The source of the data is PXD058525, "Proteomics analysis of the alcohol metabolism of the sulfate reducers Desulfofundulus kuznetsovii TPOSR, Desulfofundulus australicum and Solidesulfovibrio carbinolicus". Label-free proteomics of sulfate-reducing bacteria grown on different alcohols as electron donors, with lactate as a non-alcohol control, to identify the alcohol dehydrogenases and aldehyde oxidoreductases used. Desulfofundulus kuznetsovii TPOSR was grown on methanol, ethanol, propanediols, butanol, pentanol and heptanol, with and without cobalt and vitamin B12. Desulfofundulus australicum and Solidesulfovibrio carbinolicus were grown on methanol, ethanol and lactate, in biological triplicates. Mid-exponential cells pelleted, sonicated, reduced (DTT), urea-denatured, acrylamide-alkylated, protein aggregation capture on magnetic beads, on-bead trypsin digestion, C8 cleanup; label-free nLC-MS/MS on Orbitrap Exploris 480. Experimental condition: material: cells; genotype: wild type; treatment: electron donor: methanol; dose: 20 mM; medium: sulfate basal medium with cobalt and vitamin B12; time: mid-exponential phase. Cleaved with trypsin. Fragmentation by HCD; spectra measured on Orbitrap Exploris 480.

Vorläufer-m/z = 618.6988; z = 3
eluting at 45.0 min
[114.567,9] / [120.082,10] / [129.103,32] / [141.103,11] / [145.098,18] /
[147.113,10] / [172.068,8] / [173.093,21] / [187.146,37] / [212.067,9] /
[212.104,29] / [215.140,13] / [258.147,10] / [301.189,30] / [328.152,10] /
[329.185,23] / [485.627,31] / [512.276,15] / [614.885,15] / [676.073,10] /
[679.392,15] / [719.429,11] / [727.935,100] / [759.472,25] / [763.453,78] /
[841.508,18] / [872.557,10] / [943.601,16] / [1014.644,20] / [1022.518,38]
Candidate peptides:
1) ATGVAPETLAAIAKALASAK | 0.90
Molecular formula: C82H144N22O26; Monoisotopic mass: 1853.0622 Da; Error: +6.7 ppm; Matched intensity: 79%; From protein: Molybdopterin oxidoreductase (C3Y92_08225, A0A4P6HJE4)
Fragment assignments: y15²⁺ (727.94), y16²⁺ (763.45), int. TL-CO (187.15), y1-H2O (129.10), a4 (301.19), b3-H2O (212.10), y8 (759.47), b4 (329.19), b2 (173.09), y11 (1014.64), y18²⁺ (841.51), a2 (145.10), y10 (943.60), int. PETLA (512.28), y13²⁺ (614.89), int. TL (215.14), y15-NH3²⁺ (719.43), int. PET (328.15), y1 (147.11), y9 (872.56), int. TGV (258.15)